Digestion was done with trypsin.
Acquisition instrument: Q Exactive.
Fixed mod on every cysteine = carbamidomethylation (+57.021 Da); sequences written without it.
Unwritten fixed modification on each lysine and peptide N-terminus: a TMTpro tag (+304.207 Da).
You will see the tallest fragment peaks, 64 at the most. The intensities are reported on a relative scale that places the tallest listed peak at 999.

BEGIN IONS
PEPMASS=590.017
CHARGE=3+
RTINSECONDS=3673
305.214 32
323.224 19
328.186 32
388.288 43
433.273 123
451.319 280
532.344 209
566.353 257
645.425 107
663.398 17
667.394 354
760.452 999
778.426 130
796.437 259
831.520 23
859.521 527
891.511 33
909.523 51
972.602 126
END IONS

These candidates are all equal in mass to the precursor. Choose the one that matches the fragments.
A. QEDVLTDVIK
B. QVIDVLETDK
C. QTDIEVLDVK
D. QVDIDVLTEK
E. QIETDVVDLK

B, namely QVIDVLETDK. Count the b and y ions that match: 2 for A, 11 for B, 2 for C, 4 for D and 2 for E.

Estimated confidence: confident
Assignments: cleaved tag (305.214) | int. VID (328.186) | b1 (433.273) | y1 (451.319) | b2 (532.344) | y2 (566.353) | b3 (645.425) | y3 (667.394) | b4 (760.452) | y4-H2O (778.426) | y4 (796.437) | b5 (859.521) | y5-H2O (891.511) | y5 (909.523) | b6 (972.602)